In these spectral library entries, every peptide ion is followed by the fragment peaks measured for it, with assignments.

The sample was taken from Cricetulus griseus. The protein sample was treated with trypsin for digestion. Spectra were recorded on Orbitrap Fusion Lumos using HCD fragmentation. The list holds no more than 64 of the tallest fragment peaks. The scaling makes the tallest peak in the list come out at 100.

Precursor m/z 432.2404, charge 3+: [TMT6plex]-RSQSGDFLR
120.081 (37) immonium F
158.092 (17) y1-NH3
173.150 (7)
175.119 (75) y1
178.257 (9)
178.263 (24)
186.153 (8)
188.160 (7)
193.639 (7) b1++
223.158 (14)
230.170 (100) cleaved tag
233.165 (9)
247.197 (9)
248.181 (72)
260.088 (7) internal SGD
271.176 (10) y2-NH3
273.212 (7)
280.220 (15)
288.203 (13) y2
330.703 (9)
331.218 (9)
336.763 (7)
344.250 (7)
345.234 (6)
359.213 (11)
362.027 (9)
369.245 (16)
373.212 (6) b5++
376.276 (18)
381.725 (7)
393.233 (6)
394.732 (22)
400.276 (11)
408.264 (7)
410.623 (26)
428.281 (12)
435.271 (51) y3
447.312 (8)
456.276 (17) b2-NH3
458.281 (10)
473.303 (26) b2
473.328 (7)
504.260 (8) b7++
530.352 (7)
536.367 (14)
537.369 (16)
544.365 (19)
550.298 (13) y4
557.350 (6)
558.353 (10)
568.367 (9)
569.870 (11)
570.369 (15)
584.335 (12) b3-NH3
607.319 (24) y5
694.351 (19) y6
706.381 (7)
708.387 (6)
805.382 (6) y7-NH3
843.415 (9) b6-NH3
860.441 (25) b6
909.440 (8) y8
921.616 (8)
985.610 (11)
Match confidence: near certain, 99%

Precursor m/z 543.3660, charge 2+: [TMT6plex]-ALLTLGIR
143.118 (7)
158.092 (17) y1-NH3
169.133 (12)
171.113 (4)
173.150 (6)
175.119 (57) y1
175.156 (5)
178.262 (76)
186.153 (6)
188.159 (5)
197.128 (5)
229.167 (4)
230.170 (100) cleaved tag
248.181 (40)
271.177 (6) y2-NH3
273.212 (12) a1
301.207 (27) b1
315.259 (12)
317.202 (8)
324.724 (8)
328.198 (14) y3-NH3
343.255 (21)
345.224 (6) y3
376.276 (13)
377.239 (14)
386.297 (8) a2
399.766 (4)
402.291 (7)
414.291 (31) b2
416.287 (7)
430.286 (28)
442.278 (5)
444.301 (5)
452.318 (6)
456.339 (5)
480.314 (20)
505.318 (12)
515.375 (7)
521.353 (15)
527.375 (34) b3
534.363 (5) parent-H2O++
554.256 (8)
559.356 (9) y5
584.397 (9)
586.381 (4)
587.376 (18)
610.412 (16) b4-H2O
628.423 (51) b4
636.358 (19)
672.441 (16) y6
700.459 (16)
713.513 (6) a5
723.498 (7) b5-H2O
741.506 (20) b5
785.524 (22) y7
798.528 (62) b6
830.439 (5)
856.557 (32)
911.617 (5) b7
913.589 (5)
927.598 (43)
928.600 (45)
930.608 (38)
931.605 (72)
Match confidence: near certain, 99%

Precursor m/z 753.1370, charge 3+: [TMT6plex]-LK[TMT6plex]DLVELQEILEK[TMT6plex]
120.081 (22)
136.076 (13)
175.119 (10)
178.261 (35)
183.149 (10)
211.144 (8)
212.103 (11)
215.139 (9) internal EL-CO
230.170 (67) cleaved tag
243.134 (9) internal EL
248.181 (46)
319.695 (10)
333.693 (23)
343.162 (8)
343.255 (17) b1
345.105 (11)
376.276 (66) y1
390.714 (61)
408.273 (89) b3++
433.258 (8)
447.255 (13)
456.338 (16)
464.815 (33) b4++
496.257 (13)
500.353 (15)
504.770 (100)
505.319 (46) y2
514.349 (36) b5++
521.837 (9)
529.319 (35)
539.340 (9)
540.306 (9)
554.304 (18)
564.874 (18)
570.364 (12)
578.871 (100) b6++
618.403 (66) y3
621.415 (12)
635.413 (42) b7++
643.927 (15)
654.439 (8)
666.378 (19)
676.399 (10)
685.445 (13) internal K[TMT6plex]DLV
699.443 (55) b8++
703.412 (8)
731.487 (36) y4
747.463 (9) parent-NH3+++
763.964 (48) b9++
773.421 (8)
815.539 (17) b3
842.519 (9) y5-H2O
860.529 (29) y5
928.624 (12) b4
971.561 (9) y6-NH3
988.586 (18) y6
1008.531 (10)
1027.692 (12) b5
1052.144 (9)
1101.672 (12) y7
1156.735 (25) b6
1230.716 (8) y8
1269.818 (11) b7
1526.918 (8) b9
Match confidence: near certain, 99%

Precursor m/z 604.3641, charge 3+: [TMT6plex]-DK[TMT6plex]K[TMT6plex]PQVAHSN
133.061 (11) y1
155.126 (14)
157.133 (7)
159.133 (7)
178.260 (19)
181.108 (8)
203.066 (20) y2-NH3
209.103 (19)
220.093 (19) y2
225.098 (25)
230.170 (49) cleaved tag
248.181 (12)
339.142 (17) y3-H2O
345.198 (21) b1
357.152 (24) y3
419.615 (18)
428.946 (44)
452.638 (47)
461.969 (53)
470.821 (9)
470.985 (8)
476.317 (21)
485.649 (74)
516.363 (18)
522.004 (68)
530.361 (28) b3++
531.335 (27)
551.014 (8)
555.874 (11)
560.346 (18)
565.857 (9)
566.351 (13)
592.685 (8)
598.360 (13) parent-H2O+++
598.690 (30) parent-NH3+++
601.394 (10)
613.890 (7)
615.392 (9)
628.919 (34)
642.917 (100) b5++
649.408 (9)
650.910 (16)
678.453 (68)
691.957 (12)
692.451 (94) b6++
704.440 (11)
705.443 (16)
713.972 (31)
719.440 (10)
727.969 (94) b7++
762.955 (8)
782.502 (11)
818.468 (8)
818.969 (10)
819.971 (11)
820.471 (14)
827.479 (10)
828.480 (12)
828.980 (22)
905.595 (10)
1130.705 (8)
1201.778 (9)
1229.775 (8)
1300.812 (11)
Match confidence: near certain, 99%

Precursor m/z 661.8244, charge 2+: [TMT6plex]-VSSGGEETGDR
158.092 (14) y1-NH3
173.149 (4)
175.119 (85) y1
178.259 (67)
178.266 (10)
186.153 (4)
187.072 (4) internal GE
188.160 (6)
195.077 (5)
230.170 (100) cleaved tag
248.181 (7)
255.109 (8)
273.120 (12) y2-NH3
301.244 (43) a1
329.239 (33) b1
330.141 (10) y3-NH3
347.168 (7) y3
414.164 (4)
416.271 (17) b2
431.188 (8) y4-NH3
448.215 (35) y4
475.308 (4) a3
490.265 (4)
503.303 (9) b3
560.324 (12) b4
577.258 (18) y5
617.346 (20) b5
629.879 (7)
639.810 (7)
648.250 (4)
652.818 (12) parent-H2O++
718.393 (17) a6
746.388 (53) b6
763.323 (6) y7
820.292 (4)
820.343 (12) y8
847.435 (17) a7
875.431 (35) b7
907.375 (18) y9
948.479 (5) a8
949.661 (4)
952.388 (5)
976.398 (7) y10-H2O
976.479 (10) b8
986.572 (4)
994.407 (68) y10
1033.504 (6) b9
1076.546 (5)
1093.475 (17)
1100.516 (4)
1104.487 (4)
1123.499 (4)
1147.498 (6)
1148.524 (28) b10
1149.505 (5)
1150.500 (13)
1164.512 (24)
1164.712 (6)
1165.512 (51)
1166.720 (6)
1167.523 (48)
1167.723 (6)
1168.519 (67)
1168.726 (7)
Match confidence: near certain, 99%